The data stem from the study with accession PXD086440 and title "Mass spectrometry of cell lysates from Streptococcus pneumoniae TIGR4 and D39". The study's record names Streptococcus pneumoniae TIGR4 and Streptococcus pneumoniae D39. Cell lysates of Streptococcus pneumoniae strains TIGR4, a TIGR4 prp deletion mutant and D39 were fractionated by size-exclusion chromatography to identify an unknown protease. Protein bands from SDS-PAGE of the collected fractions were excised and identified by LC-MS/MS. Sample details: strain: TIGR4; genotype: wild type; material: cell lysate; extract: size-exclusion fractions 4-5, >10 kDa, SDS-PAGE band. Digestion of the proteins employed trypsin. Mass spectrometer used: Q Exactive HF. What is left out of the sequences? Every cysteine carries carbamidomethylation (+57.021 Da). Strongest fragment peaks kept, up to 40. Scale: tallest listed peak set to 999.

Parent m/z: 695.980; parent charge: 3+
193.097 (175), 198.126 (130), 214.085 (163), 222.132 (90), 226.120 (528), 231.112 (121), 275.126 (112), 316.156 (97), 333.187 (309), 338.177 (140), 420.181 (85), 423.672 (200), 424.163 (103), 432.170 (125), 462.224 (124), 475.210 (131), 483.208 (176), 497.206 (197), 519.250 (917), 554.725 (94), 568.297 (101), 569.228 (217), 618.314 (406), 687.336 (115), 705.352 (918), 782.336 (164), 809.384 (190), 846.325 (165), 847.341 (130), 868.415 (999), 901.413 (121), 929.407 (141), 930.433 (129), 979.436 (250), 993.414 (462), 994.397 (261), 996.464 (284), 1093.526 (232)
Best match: FM[Oxidation]HHYNFPQYSVGETGR (high)
PTMs: oxidation on M2
Chemical formula: C94H128N26O27S
Theoretical neutral mass: 2084.9163 Da
Bond coverage: 11 of 16
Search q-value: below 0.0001
Ion assignments: 226.120 [internal PQ] | 231.112 [b2-CH4SO] | 275.126 [internal HH] | 316.156 [y3-NH3] | 333.187 [y3] | 423.672 [b6 2+] | 432.170 [b3] | 462.224 [y4] | 497.206 [b7 2+] | 519.250 [y5] | 569.228 [b4] | 618.314 [y6] | 687.336 [y7-H2O] | 705.352 [y7] | 782.336 [b6-CH4SO] | 846.325 [b6] | 868.415 [y8] | 929.407 [b7-CH4SO] | 979.436 [y9-NH3] | 993.414 [b7] | 996.464 [y9] | 1093.526 [y10]